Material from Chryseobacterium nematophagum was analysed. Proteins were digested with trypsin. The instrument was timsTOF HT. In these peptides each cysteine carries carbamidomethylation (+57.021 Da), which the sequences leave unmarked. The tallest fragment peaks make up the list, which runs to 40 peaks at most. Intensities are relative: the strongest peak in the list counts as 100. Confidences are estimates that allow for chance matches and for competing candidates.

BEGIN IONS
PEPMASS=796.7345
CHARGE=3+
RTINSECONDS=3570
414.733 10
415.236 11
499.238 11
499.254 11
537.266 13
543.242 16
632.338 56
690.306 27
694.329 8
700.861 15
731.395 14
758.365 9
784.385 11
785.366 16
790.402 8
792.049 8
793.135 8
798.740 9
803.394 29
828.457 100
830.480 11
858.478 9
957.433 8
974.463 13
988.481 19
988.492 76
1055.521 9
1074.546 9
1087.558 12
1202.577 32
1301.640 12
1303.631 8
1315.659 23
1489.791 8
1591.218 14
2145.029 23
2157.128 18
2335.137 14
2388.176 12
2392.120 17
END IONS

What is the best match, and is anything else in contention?
ALDNEFIGNVIDVCPVGALTDR
ID confidence: 99%

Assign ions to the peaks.
y8++: 414.73
b5: 543.24
y6: 632.34
b6: 690.31
b7: 803.39
y8: 828.46
b9-NH3: 957.43
b9: 974.46
y9: 988.49
b10-H2O: 1055.52
y10: 1087.56
y11: 1202.58
b12: 1301.64
y12: 1315.66
p: 2388.18